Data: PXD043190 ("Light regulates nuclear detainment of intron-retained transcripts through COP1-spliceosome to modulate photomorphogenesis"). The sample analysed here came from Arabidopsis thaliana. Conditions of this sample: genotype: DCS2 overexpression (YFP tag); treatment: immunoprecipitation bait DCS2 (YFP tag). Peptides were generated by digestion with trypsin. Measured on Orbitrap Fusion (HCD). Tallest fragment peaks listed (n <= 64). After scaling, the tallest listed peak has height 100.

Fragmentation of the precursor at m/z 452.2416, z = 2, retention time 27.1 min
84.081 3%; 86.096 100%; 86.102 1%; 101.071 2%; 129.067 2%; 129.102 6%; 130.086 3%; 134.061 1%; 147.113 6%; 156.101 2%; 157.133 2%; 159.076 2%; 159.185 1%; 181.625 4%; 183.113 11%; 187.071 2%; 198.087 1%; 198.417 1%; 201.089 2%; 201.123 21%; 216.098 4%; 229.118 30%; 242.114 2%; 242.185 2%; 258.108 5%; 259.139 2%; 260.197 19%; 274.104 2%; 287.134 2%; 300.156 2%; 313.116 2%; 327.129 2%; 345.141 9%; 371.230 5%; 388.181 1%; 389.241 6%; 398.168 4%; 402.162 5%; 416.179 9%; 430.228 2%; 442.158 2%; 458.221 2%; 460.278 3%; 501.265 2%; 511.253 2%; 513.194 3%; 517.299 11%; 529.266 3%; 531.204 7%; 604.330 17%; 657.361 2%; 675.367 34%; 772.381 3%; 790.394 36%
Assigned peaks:
y1 147.113
y2 260.197
y3 389.241
y4 460.278
y5 517.299
y6 604.330
y7 675.367
y8 790.394
b2 229.118
b3 300.156
y1-H2O 129.102
y1-NH3 130.086
y2-H2O 242.185
y3-H2O 371.230
y7-H2O 657.361
y8-H2O 772.381
a2 201.123
internal GA-CO 101.071
internal GA 129.067
internal AS 159.076
internal DA 187.071
internal ASG-H2O 198.087
internal AE 201.089
internal ASG 216.098
internal GAE 258.108
internal DAS 274.104
internal ASGA 287.134
internal SGAE 345.141
imm(K-NH3) 84.081
imm(L/I) 86.096
Peptide candidates:
* IDASGAEIK: 0.99
PTMs: none
Precursor error: -2.5 ppm
Bond coverage: 8 of 8
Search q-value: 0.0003
Neutral mass: 902.469 Da